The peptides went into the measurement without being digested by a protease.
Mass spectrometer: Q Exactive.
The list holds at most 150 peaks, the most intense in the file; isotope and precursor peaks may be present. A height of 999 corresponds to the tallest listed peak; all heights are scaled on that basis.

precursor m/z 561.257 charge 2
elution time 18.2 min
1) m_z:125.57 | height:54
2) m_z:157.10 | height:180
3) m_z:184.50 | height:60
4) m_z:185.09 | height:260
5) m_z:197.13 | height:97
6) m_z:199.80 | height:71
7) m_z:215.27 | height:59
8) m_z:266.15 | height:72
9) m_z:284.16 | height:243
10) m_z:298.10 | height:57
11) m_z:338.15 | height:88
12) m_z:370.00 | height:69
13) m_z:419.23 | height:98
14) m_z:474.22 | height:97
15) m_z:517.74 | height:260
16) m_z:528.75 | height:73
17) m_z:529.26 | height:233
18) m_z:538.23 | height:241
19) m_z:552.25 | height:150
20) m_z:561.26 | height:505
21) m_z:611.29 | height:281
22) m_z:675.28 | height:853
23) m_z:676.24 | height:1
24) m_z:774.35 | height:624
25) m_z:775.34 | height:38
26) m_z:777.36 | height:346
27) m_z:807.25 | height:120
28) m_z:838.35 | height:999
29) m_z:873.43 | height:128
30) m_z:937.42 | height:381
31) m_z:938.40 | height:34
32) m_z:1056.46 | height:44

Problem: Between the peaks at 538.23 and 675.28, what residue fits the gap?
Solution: The step is 137.05; histidine (H) has residue mass 137.06 and matches it.

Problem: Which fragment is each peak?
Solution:
157.10,a2
185.09,b2
197.13,internal PV
266.15,b3-H2O
284.16,b3
338.15,y5^2+
517.74,y8^2+
529.26,parent-CH4SO^2+
538.23,y4
552.25,parent-H2O^2+
561.26,parent^2+
611.29,y5-CH4SO
675.28,y5
774.35,y6-CH4SO
838.35,y6
937.42,y7

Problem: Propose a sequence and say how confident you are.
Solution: SPVYHSREM(ox) (prob. 0.99)

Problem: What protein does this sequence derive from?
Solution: tRNA (32-2'-O)-methyltransferase regulator THADA (THADA, Q6YHU6), residues 1357 to 1365.